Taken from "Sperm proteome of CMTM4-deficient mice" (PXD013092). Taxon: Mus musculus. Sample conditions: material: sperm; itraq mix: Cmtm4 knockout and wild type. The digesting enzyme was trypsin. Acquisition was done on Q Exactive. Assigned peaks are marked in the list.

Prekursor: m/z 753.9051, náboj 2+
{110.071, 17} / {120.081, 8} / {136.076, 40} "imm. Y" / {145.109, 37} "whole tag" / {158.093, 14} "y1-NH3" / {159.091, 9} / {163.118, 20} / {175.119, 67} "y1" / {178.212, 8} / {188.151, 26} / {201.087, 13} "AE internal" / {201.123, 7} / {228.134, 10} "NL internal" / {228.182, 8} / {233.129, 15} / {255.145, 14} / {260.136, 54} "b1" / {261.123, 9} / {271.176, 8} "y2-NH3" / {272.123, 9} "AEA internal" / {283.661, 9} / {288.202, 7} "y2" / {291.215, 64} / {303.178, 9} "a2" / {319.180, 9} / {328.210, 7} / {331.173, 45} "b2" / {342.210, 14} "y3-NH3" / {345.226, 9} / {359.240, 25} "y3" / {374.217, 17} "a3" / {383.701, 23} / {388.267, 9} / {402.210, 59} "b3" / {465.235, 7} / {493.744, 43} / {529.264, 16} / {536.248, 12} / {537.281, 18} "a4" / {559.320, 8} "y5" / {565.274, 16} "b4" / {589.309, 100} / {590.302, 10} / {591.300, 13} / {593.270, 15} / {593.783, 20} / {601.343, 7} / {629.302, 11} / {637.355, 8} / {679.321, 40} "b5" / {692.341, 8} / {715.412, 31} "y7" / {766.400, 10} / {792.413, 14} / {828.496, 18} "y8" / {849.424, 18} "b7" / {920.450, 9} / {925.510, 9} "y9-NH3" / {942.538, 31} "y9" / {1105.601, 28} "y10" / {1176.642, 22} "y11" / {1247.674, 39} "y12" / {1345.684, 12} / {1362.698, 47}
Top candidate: [iTRAQ4plex]-N[Deamidated]AAYNLGVAEAIR, probability 99%
Molecular formula: C63[13C]3H107N18[15N]O21 | Precursor error: -0.2 ppm | Share of listed intensity explained: 53% | Bonds covered: 11 of 12 | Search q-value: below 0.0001 | Protein: Coiled-coil domain-containing protein 81 (Ccdc81, Q9D5W4) | Measured neutral mass: 1505.796 Da | Stretches of unproven order: A9-E10